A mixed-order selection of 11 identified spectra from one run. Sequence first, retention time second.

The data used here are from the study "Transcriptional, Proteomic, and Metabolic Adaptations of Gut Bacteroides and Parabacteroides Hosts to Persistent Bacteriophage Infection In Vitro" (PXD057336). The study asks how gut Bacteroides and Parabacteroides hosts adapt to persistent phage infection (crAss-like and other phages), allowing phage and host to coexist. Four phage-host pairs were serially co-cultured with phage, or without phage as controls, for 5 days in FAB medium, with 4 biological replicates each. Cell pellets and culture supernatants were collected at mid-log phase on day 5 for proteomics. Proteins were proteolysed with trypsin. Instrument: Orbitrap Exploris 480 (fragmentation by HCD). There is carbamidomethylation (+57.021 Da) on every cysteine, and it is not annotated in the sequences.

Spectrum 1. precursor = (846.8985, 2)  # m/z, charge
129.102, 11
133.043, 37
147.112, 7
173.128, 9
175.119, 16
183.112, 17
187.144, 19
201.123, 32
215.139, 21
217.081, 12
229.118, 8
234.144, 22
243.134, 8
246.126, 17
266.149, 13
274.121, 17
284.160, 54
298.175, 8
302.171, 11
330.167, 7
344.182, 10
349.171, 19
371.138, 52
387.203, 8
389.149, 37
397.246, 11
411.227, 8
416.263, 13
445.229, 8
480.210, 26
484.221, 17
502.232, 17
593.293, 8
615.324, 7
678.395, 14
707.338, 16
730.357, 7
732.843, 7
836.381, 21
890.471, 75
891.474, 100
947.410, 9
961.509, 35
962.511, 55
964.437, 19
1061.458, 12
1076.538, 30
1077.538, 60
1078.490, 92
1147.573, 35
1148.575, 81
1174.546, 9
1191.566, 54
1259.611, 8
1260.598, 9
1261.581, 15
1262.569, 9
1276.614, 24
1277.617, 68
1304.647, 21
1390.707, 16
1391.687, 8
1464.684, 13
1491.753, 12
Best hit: EVCLLNQENIMDSK [confident]
What each peak is: 129.102 = y1-H2O, 133.043 = imm. C(cam), 147.112 = y1, 201.123 = a2, 229.118 = b2, 234.144 = y2, 349.171 = y3, 371.138 = b3-H2O, 387.203 = int CLL, 389.149 = b3, 480.210 = y4, 484.221 = b4-H2O, 502.232 = b4, 593.293 = y5, 707.338 = y6, 732.843 = y12 2+, 836.381 = y7, 947.410 = y8-NH3, 964.437 = y8, 1061.458 = y9-NH3, 1078.490 = y9, 1174.546 = y10-NH3, 1191.566 = y10, 1304.647 = y11, 1464.684 = y12
Probably mixed in: VTTLEADAPDYVLQR/2 at m/z 845.94, with 175.119 = y1, 302.171 = b3, 416.263 = y3, 678.395 = y5, 730.357 = b7, 890.471 = y7, 961.509 = y8, 1076.538 = y9, 1147.573 = y10, 1276.614 = y11
RT (min): 74.0

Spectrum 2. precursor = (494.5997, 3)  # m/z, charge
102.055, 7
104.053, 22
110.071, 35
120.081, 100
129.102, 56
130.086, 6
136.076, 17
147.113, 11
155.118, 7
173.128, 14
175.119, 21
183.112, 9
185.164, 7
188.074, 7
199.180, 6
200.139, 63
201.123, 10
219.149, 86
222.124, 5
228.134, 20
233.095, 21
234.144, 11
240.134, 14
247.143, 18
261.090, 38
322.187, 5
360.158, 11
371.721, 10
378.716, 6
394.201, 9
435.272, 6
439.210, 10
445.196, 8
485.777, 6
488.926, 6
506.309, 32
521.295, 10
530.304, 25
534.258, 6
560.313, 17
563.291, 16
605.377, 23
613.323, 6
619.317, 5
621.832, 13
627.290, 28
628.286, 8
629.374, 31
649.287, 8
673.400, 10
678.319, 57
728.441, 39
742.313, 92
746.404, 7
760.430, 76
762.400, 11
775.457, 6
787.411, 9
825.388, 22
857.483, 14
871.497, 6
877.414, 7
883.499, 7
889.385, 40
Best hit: (pyro)-QKSNGLEHVALFR [confident]
What each peak is: 102.055 = imm. E, 110.071 = imm. H, 120.081 = imm. F, 175.119 = y1, 222.124 = b2-H2O, 240.134 = b2, 322.187 = y2, 371.721 = y6 2+, 435.272 = y3, 439.210 = b8 2+, 488.926 = prec-NH3 3+, 506.309 = y4, 521.295 = y9 2+, 605.377 = y5, 613.323 = y11-NH3 2+, 621.832 = y11 2+, 877.414 = b8
RT (min): 59.5

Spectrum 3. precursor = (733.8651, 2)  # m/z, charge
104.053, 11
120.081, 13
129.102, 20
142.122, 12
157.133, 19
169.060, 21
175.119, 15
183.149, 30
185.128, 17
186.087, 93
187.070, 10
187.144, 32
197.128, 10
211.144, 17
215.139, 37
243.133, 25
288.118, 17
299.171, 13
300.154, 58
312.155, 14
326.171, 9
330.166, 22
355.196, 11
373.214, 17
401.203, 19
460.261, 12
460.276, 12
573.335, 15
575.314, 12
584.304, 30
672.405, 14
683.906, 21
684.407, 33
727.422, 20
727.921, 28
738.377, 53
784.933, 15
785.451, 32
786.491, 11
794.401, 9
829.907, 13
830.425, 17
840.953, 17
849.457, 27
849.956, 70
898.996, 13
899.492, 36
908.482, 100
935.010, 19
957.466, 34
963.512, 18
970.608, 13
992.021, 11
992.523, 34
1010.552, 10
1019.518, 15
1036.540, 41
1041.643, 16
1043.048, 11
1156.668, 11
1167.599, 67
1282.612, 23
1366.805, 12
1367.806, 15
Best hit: LADMQGIYDLATR [confident]
What each peak is: 104.053 = imm. M, 157.133 = a2, 175.119 = y1, 185.128 = b2, 299.171 = int QGI, 300.154 = b3, 575.314 = y5, 738.377 = y6, 908.482 = y8, 1019.518 = y9-NH3, 1036.540 = y9, 1282.612 = y11
Probably mixed in: LTDAVEDSPLDAGKLVLSPTR/3 at m/z 733.06, with 215.139 = b2, 330.166 = b3, 401.203 = b4, 573.335 = y5, 672.405 = y6, 970.608 = y9, 1041.643 = y10, 1156.668 = y11, 1366.805 = y13
RT (min): 83.4

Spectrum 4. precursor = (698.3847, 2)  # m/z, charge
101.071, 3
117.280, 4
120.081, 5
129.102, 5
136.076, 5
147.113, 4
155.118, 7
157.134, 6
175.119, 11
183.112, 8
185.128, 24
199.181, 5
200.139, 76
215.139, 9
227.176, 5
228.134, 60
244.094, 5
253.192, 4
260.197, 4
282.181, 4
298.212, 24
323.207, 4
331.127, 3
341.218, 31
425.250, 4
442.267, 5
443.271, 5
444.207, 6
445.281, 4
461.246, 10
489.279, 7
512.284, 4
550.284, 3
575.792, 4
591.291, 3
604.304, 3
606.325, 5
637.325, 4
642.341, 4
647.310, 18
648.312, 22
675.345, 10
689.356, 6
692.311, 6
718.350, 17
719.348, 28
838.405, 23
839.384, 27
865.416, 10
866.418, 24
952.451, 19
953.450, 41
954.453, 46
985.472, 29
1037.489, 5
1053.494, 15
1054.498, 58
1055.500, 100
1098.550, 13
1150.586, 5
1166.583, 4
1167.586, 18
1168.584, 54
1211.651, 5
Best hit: IALLFYADGEKR [confident]
What each peak is: 120.081 = imm. F, 136.076 = imm. Y, 157.134 = a2, 175.119 = y1, 185.128 = b2, 298.212 = b3, 489.279 = y4, 604.304 = y5, 606.325 = y10 2+, 675.345 = y6, 838.405 = y7, 985.472 = y8, 1098.550 = y9, 1211.651 = y10
Probably mixed in: NLLTSFAGESQAR/2 at m/z 697.36, with 228.134 = b2, 341.218 = b3, 442.267 = b4, 461.246 = y4, 647.310 = y6, 718.350 = y7, 865.416 = y8, 952.451 = y9, 1053.494 = y10, 1166.583 = y11
RT (min): 70.7

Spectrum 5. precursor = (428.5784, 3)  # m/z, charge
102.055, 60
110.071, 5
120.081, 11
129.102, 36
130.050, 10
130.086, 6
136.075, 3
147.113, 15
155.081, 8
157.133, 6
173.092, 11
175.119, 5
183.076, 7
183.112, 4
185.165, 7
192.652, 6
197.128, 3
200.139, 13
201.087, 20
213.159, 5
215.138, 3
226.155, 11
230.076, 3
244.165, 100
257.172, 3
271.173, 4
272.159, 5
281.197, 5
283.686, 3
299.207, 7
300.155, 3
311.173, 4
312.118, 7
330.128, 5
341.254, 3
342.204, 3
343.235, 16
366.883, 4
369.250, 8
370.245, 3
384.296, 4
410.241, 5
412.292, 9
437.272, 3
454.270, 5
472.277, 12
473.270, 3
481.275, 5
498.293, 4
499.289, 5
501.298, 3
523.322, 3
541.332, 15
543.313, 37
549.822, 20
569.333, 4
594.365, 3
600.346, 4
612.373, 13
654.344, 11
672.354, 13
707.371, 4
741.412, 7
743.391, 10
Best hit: AKVIEAEAEVPK [confident]
What each peak is: 102.055 = imm. E, 129.102 = y1-H2O, 130.086 = y1-NH3, 147.113 = y1, 173.092 = int EA-CO, 183.076 = int EA-H2O, 183.112 = b2-NH3, 185.165 = int VI-CO, 197.128 = int VP, 200.139 = b2, 201.087 = int EA, 213.159 = int VI, 226.155 = y2-H2O, 244.165 = y2, 271.173 = b5 2+, 272.159 = y5 2+, 281.197 = b3-H2O, 299.207 = b3, 300.155 = int AEV, 312.118 = int EAE-H2O, 330.128 = int EAE, 341.254 = int KVI, 342.204 = int VIE, 343.235 = y3, 384.296 = a4, 412.292 = b4, 472.277 = y4, 523.322 = b5-H2O, 541.332 = b5, 543.313 = y5, 594.365 = b6-H2O, 612.373 = b6, 654.344 = y6-H2O, 672.354 = y6, 741.412 = b7, 743.391 = y7
RT (min): 43.7

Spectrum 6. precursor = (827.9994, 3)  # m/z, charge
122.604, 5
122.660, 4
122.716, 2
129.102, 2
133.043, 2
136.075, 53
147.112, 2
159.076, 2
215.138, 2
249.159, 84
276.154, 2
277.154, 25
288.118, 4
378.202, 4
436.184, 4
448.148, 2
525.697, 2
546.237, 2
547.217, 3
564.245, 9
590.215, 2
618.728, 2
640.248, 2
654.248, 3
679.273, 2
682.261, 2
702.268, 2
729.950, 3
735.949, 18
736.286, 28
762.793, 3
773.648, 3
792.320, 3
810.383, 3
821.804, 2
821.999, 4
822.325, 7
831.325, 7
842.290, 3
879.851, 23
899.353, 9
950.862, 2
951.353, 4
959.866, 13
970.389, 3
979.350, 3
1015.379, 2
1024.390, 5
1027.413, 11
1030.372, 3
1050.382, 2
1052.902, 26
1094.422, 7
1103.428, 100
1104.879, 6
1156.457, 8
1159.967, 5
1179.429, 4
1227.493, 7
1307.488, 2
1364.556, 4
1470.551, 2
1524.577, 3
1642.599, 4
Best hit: YITGECPHCHAEGAYGDQCEK [confident]
What each peak is: 129.102 = y1-H2O, 133.043 = imm. C(cam), 136.075 = imm. Y, 147.112 = y1, 159.076 = int TG, 215.138 = int IT, 249.159 = a2, 276.154 = y2, 277.154 = b2, 288.118 = int TGE, 378.202 = b3, 436.184 = y3, 448.148 = int TGEC, 546.237 = y4-H2O, 547.217 = y4-NH3, 564.245 = y4, 679.273 = y5, 702.268 = y18 3+, 735.949 = y19 3+, 736.286 = y6, 762.793 = y13 2+, 773.648 = y20 3+, 792.320 = b14 2+, 821.999 = prec-H2O 3+, 822.325 = prec-NH3 3+, 831.325 = y14 2+, 879.851 = y15 2+, 899.353 = y7, 950.862 = b17-H2O 2+, 951.353 = y16-NH3 2+, 959.866 = b17 2+, 970.389 = y8, 1015.379 = b18-NH3 2+, 1024.390 = y17 2+, 1027.413 = y9, 1052.902 = y18 2+, 1094.422 = y19-H2O 2+, 1103.428 = y19 2+, 1156.457 = y10, 1159.967 = y20 2+, 1227.493 = y11, 1364.556 = y12, 1524.577 = y13
RT (min): 38.4

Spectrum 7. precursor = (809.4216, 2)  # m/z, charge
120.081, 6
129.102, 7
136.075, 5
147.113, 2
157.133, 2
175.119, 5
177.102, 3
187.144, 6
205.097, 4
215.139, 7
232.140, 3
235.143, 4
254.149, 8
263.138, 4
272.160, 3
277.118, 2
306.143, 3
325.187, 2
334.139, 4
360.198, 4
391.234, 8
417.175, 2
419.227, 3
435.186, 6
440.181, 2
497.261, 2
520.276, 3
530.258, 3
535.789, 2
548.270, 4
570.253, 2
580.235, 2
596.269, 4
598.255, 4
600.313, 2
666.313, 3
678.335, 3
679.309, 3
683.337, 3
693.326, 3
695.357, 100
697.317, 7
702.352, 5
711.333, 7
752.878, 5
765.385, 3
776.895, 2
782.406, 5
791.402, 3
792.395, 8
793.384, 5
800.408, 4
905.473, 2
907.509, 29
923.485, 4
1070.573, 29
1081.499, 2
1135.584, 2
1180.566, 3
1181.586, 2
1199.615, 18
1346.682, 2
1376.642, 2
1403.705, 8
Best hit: LTGFEYVIPTHQGR [confident]
What each peak is: 120.081 = imm. F, 136.075 = imm. Y, 175.119 = y1, 177.102 = int GF-CO, 187.144 = a2, 205.097 = int GF, 215.139 = b2, 232.140 = y2, 235.143 = int YV-CO, 254.149 = b3-H2O, 263.138 = int YV, 272.160 = b3, 277.118 = int FE, 306.143 = int TGF, 334.139 = int GFE, 360.198 = y3, 391.234 = a4, 419.227 = b4, 435.186 = int TGFE, 440.181 = int FEY, 497.261 = y4, 520.276 = a5, 530.258 = b5-H2O, 535.789 = y9 2+, 548.270 = b5, 600.313 = y10 2+, 678.335 = y6-NH3, 683.337 = a6, 693.326 = b6-H2O, 695.357 = y6, 702.352 = y12 2+, 711.333 = b6, 752.878 = y13 2+, 792.395 = b7-H2O, 800.408 = prec-H2O 2+, 905.473 = b8-H2O, 907.509 = y8, 923.485 = b8, 1070.573 = y9, 1199.615 = y10, 1346.682 = y11, 1403.705 = y12
RT (min): 67.1

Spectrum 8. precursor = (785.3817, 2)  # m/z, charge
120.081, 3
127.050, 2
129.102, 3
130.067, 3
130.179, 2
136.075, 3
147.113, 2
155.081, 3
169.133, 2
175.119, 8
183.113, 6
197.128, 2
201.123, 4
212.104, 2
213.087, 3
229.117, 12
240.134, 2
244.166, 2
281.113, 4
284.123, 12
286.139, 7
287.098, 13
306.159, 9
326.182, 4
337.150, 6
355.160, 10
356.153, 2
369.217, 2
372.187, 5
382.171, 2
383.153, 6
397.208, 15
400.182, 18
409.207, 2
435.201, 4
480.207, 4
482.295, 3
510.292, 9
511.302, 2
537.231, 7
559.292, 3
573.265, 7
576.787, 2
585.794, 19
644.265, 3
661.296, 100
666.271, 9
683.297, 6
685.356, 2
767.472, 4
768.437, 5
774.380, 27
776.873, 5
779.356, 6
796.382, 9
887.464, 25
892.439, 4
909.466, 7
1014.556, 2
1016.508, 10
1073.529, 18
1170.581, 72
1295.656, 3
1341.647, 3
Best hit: LDGNPGELIPEEMR [confident]
What each peak is: 155.081 = int PG, 175.119 = y1, 201.123 = a2, 212.104 = int NP, 229.117 = b2, 284.123 = int PGE, 286.139 = b3, 287.098 = int DGN, 306.159 = y2, 372.187 = a4, 382.171 = b4-H2O, 383.153 = b4-NH3, 397.208 = int PGEL, 400.182 = b4, 435.201 = y3, 480.207 = b5-NH3, 510.292 = int PGELI, 537.231 = b6-NH3, 576.787 = y10-H2O 2+, 585.794 = y10 2+, 644.265 = y5-NH3, 661.296 = y5, 666.271 = b7-NH3, 683.297 = b7, 774.380 = y6, 776.873 = prec-NH3 2+, 779.356 = b8-NH3, 796.382 = b8, 887.464 = y7, 892.439 = b9-NH3, 909.466 = b9, 1016.508 = y8, 1073.529 = y9, 1170.581 = y10, 1341.647 = y12
RT (min): 79.4

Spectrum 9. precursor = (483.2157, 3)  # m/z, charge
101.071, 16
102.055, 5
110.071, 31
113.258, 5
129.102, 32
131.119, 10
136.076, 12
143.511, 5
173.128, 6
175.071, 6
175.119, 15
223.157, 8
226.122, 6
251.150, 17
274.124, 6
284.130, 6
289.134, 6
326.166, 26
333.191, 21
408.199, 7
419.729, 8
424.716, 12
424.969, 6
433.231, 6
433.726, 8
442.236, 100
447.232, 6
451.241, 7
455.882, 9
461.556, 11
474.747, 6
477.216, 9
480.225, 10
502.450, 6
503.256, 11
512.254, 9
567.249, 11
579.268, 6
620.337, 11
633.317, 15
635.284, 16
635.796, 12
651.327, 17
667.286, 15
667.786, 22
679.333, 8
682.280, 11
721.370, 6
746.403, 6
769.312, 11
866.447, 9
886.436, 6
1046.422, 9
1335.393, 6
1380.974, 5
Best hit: LCKGGYSDSM(ox)SAR [confident]
What each peak is: 136.076 = imm. Y, 175.119 = y1, 274.124 = b2, 284.130 = y5 2+, 333.191 = y3, 477.216 = prec-H2O 3+, 480.225 = y4, 503.256 = y5-CH4SO, 567.249 = y5, 651.327 = a6, 667.786 = y12 2+, 679.333 = b6, 682.280 = y6, 769.312 = y7, 1046.422 = y10
RT (min): 32.0

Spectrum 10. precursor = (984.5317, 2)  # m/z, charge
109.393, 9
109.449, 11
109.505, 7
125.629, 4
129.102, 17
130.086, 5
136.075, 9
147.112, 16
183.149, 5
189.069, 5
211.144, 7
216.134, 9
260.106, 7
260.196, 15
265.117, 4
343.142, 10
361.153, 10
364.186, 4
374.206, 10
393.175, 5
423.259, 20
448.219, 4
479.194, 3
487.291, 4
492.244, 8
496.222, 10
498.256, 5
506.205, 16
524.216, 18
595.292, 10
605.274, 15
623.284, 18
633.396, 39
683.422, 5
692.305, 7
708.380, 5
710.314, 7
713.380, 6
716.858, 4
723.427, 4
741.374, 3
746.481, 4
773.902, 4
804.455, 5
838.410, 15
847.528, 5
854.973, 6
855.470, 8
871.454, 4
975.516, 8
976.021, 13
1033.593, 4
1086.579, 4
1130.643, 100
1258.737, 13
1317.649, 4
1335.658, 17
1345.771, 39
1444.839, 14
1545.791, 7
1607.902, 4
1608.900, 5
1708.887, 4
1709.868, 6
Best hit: MGATYVSKPGETLPIYLK [confident]
What each peak is: 129.102 = y1-H2O, 130.086 = y1-NH3, 136.075 = imm. Y, 147.112 = y1, 183.149 = int LP-CO, 189.069 = b2, 211.144 = int LP, 216.134 = int SK, 260.106 = b3, 260.196 = y2, 265.117 = int TY, 343.142 = b4-H2O, 361.153 = b4, 364.186 = int TYV, 374.206 = int PIY, 393.175 = int GATY, 423.259 = y3, 487.291 = int LPIY, 496.222 = a5, 498.256 = int PGETL, 506.205 = b5-H2O, 524.216 = b5, 595.292 = a6, 605.274 = b6-H2O, 623.284 = b6, 633.396 = y5, 692.305 = b7-H2O, 710.314 = b7, 716.858 = b14 2+, 746.481 = y6, 804.455 = y14 2+, 838.410 = b8, 847.528 = y7, 854.973 = y15 2+, 855.470 = y15 2+ iso1, 975.516 = prec-H2O 2+, 976.021 = prec-NH3 2+, 1033.593 = y9, 1130.643 = y10, 1258.737 = y11, 1317.649 = b13-H2O, 1335.658 = b13, 1345.771 = y12, 1444.839 = y13, 1545.791 = b15, 1607.902 = y14, 1608.900 = y14 iso1
RT (min): 72.4

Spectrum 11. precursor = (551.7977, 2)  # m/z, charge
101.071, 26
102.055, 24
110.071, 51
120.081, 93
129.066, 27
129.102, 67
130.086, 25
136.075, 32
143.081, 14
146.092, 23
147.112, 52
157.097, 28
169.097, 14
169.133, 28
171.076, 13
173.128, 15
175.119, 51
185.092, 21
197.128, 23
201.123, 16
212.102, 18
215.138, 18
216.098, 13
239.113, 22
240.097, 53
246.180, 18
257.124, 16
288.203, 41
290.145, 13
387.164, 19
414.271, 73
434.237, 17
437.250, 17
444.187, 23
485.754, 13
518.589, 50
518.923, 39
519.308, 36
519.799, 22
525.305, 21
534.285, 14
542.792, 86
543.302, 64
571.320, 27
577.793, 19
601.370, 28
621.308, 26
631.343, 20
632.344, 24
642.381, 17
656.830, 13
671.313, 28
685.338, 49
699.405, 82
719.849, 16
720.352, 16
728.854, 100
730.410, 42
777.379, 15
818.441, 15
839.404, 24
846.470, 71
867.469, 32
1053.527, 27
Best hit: QQFGVEPAVK [confident]
What each peak is: 101.071 = a1, 102.055 = imm. E, 120.081 = imm. F, 129.102 = y1-H2O, 130.086 = y1-NH3, 147.112 = y1, 239.113 = b2-H2O, 240.097 = b2-NH3, 246.180 = y2, 257.124 = b2, 387.164 = b3-NH3, 414.271 = y4, 444.187 = b4-NH3, 525.305 = y5-H2O, 542.792 = prec-H2O 2+, 642.381 = y6, 671.313 = b6-H2O, 699.405 = y7, 839.404 = b8-H2O, 846.470 = y8
RT (min): 51.0